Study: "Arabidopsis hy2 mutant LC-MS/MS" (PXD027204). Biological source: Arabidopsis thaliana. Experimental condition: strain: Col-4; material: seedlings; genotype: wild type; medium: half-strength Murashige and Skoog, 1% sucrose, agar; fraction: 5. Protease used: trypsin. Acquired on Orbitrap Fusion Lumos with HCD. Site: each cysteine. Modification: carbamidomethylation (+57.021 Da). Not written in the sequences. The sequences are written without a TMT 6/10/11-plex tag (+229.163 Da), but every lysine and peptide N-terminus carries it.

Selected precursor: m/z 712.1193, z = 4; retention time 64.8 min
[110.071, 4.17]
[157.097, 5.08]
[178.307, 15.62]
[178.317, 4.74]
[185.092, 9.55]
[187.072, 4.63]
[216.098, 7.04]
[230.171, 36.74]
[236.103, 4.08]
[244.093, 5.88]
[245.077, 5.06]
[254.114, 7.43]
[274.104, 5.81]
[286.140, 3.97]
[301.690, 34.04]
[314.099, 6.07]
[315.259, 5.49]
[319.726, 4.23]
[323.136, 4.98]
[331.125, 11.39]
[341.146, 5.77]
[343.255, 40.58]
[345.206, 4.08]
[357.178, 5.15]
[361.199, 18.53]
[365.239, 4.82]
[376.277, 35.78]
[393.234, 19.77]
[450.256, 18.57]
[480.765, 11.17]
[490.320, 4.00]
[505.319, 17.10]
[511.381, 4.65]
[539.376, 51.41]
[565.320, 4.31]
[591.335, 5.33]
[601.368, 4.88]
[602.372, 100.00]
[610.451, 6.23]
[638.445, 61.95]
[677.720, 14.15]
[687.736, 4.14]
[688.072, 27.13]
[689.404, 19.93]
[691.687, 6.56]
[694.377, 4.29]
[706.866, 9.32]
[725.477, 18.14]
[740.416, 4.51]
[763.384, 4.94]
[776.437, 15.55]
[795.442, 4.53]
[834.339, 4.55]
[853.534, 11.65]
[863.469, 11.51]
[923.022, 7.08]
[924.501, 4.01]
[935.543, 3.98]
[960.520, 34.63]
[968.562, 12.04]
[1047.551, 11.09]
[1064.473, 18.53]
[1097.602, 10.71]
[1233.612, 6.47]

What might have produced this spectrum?
IPVVSQDESGNGSLGESPSSSPEK - almost certain

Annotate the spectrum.
602.372 -> y(3), 638.445 -> b(4), 539.376 -> b(3), 343.255 -> b(1), 230.171 -> cleaved tag, 376.277 -> y(1), 960.520 -> y(7), 301.690 -> y(3)^2+, 689.404 -> y(4), 725.477 -> b(5), 505.319 -> y(2), 776.437 -> y(5), 968.562 -> b(7), 853.534 -> b(6), 863.469 -> y(6), 331.125 -> internal SQD, 480.765 -> y(7)^2+, 1047.551 -> y(8), 1097.602 -> b(8), 185.092 -> internal SP, 216.098 -> internal SQ, 1233.612 -> y(10), 610.451 -> a(4), 244.093 -> internal QD, 274.104 -> internal ESG, 315.259 -> a(1), 157.097 -> internal SP-CO, 245.077 -> internal DE, 511.381 -> a(3), 187.072 -> internal GE, 345.206 -> y(4)^2+
Likely also present: VFDGDEGDWR, 2+, precursor 712.84. Ions: 361.199 -> y(2), 591.335 -> b(3), 763.384 -> b(5), 834.339 -> y(7), 1064.473 -> b(8)